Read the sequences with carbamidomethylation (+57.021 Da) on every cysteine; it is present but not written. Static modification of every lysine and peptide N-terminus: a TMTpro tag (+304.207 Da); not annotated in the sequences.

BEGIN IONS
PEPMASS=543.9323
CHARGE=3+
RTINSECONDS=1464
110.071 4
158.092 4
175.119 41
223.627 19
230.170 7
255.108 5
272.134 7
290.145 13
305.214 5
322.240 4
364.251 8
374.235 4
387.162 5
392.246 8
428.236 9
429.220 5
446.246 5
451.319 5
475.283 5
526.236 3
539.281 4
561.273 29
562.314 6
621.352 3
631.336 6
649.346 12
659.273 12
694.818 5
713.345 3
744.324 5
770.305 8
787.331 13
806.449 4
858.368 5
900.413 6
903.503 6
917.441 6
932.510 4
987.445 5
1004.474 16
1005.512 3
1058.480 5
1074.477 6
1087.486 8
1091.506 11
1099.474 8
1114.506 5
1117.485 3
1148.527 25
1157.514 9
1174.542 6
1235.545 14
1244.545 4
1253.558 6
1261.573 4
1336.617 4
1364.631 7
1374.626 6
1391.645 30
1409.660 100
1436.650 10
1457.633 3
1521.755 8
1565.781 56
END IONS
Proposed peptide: SM[+15.9949]SSLQDDRDR
Confidence: 99%
Calculated mass: 1628.7749 Da
Mass error: +0.1 ppm
Bonds covered: 8 of 10
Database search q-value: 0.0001
Measured neutral mass: 1628.775 Da
Stretches of unproven order: L5-D7
Fragment assignments:
y1-NH3 158.092
y1 175.119
y3^2 223.627
y2-H2O 272.134
y2 290.145
whole tag 305.214
a1 364.251
int(DDR) 387.162
b1 392.246
y3-H2O 428.236
y3-NH3 429.220
y3 446.246
b2-CH4SO 475.283
b2 539.281
y4 561.273
b3-CH4SO 562.314
b4-CH4SO 649.346
y5-NH3 659.273
b4 713.345
y6-NH3 787.331
y7-NH3 900.413
y7 917.441
y8-NH3 987.445
y8 1004.474
b7-CH4SO 1005.512
y9-NH3 1074.477
y9 1091.506
y10-CH4SO 1174.542

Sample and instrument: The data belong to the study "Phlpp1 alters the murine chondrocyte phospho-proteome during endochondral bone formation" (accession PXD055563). The biological source of the sample is Mus musculus. The sample: material: chondrocytes; extract: total protein (unenriched); fraction: 12. The peptides come from proteins digested with trypsin. Data were collected on Orbitrap Fusion Lumos.